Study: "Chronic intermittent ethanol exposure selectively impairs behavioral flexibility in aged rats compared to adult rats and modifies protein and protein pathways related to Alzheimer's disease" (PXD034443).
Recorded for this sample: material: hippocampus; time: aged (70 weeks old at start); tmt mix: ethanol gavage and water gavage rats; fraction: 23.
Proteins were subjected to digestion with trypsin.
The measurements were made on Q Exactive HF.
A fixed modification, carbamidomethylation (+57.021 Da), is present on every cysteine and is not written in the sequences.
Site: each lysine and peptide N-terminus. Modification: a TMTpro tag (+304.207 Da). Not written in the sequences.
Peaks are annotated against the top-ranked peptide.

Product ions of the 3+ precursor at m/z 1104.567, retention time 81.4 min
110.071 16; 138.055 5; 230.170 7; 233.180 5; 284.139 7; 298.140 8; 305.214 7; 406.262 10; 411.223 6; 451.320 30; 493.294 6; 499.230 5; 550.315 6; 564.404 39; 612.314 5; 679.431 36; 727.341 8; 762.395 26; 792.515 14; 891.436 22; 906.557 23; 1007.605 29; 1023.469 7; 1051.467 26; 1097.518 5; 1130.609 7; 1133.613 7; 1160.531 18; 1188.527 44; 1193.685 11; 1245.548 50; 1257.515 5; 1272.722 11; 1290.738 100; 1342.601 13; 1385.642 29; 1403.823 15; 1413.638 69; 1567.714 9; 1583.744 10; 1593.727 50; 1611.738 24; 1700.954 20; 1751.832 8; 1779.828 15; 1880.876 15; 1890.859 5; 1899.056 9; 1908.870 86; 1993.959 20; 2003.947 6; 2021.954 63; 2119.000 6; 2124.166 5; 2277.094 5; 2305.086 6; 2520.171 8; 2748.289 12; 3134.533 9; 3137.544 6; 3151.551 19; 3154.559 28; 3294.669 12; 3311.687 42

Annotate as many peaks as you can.
451.320 is y1 +K | 564.404 is y2 +L | 679.431 is y3 +D | 792.515 is y4 +I | 906.557 is y5 +N | 1007.605 is y6 +T | 1193.685 is y7 +W | 1290.738 is y8 +P | 1403.823 is y9 +L | 1700.954 is y12 +PAE | 1899.056 is y14 +PT | 2124.166 is y17 +GPA | 406.262 is b1 +T | 493.294 is b2 +S | 550.315 is b3 +G | 762.395 is b5 +PD | 891.436 is b6 +E | 1051.467 is b7 +C | 1188.527 is b8 +H | 1245.548 is b9 +G | 1342.601 is b10 +P | 1413.638 is b11 +A | 1611.738 is b13 +PT | 1779.828 is b15 +PA | 1908.870 is b16 +E | 2021.954 is b17 +L | 2119.000 is b18 +P | 2305.086 is b19 +W | 2520.171 is b21 +TN | 2748.289 is b23 +ID | 1272.722 is y8-H2O | 1593.727 is b13-H2O | 1890.859 is b16-H2O | 2003.947 is b17-H2O | 1023.469 is a7 | 1160.531 is a8 | 1385.642 is a11 | 1583.744 is a13 | 1751.832 is a15 | 1880.876 is a16 | 1993.959 is a17 | 2277.094 is a19 | 3311.687 is prec | 284.139 is int PW | 298.140 is int PAE | 411.223 is int PAEL | 499.230 is int PWTN | 612.314 is int PWTNI | 727.341 is int PWTNID | 110.071 is imm. H | 305.214 is whole tag

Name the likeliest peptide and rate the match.
TSGPDECHGPAPTPAELPWTNIDLK
Confidence: near certain
Next best: none

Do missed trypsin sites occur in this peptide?
None were missed.

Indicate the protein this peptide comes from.
Tectonin beta-propeller repeat-containing protein 1 (Tecpr1, Q3ZBA0), residues 474 to 498.

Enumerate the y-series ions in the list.
y1, y2, y3, y4, y5, y6, y7, y8, y9, y12, y14 and y17.